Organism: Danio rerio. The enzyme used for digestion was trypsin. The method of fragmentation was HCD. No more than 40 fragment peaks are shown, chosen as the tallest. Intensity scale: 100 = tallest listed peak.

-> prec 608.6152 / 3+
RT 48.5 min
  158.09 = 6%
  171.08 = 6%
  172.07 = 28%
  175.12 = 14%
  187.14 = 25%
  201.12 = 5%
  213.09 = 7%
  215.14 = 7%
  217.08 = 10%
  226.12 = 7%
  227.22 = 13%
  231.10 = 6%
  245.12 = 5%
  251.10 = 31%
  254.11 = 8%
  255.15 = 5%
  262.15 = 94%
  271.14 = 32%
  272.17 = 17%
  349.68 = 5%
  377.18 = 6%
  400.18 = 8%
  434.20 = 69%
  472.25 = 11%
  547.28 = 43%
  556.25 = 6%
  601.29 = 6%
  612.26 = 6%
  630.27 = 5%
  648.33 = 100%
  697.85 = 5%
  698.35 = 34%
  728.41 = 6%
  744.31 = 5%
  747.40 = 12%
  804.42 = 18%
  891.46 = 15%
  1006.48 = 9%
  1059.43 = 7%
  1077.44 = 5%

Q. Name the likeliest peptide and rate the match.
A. NGVETESTDSGVTLGDSR
How sure: 0.99
Next best: none in contention

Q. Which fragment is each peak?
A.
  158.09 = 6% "y1-17"
  171.08 = 6% "unknown"
  172.07 = 28% "b2"
  175.12 = 14% "y1"
  187.14 = 25% "int. TL-28"
  201.12 = 5% "int. VT"
  213.09 = 7% "int. ET-18"
  215.14 = 7% "int. TL"
  217.08 = 10% "int. ES"
  226.12 = 7% "unknown"
  227.22 = 13% "unknown"
  231.10 = 6% "int. ET"
  245.12 = 5% "y2-17"
  251.10 = 31% "unknown"
  254.11 = 8% "b3-17"
  255.15 = 5% "unknown"
  262.15 = 94% "y2"
  271.14 = 32% "b3"
  272.17 = 17% "unknown"
  349.68 = 5% "unknown"
  377.18 = 6% "y3"
  400.18 = 8% "b4"
  434.20 = 69% "y4"
  472.25 = 11% "unknown"
  547.28 = 43% "y5"
  556.25 = 6% "unknown"
  601.29 = 6% "unknown"
  612.26 = 6% "b6-18"
  630.27 = 5% "b6"
  648.33 = 100% "y6"
  697.85 = 5% "unknown"
  698.35 = 34% "unknown"
  728.41 = 6% "unknown"
  744.31 = 5% "unknown"
  747.40 = 12% "y7"
  804.42 = 18% "y8"
  891.46 = 15% "y9"
  1006.48 = 9% "y10"
  1059.43 = 7% "b11-18"
  1077.44 = 5% "b11"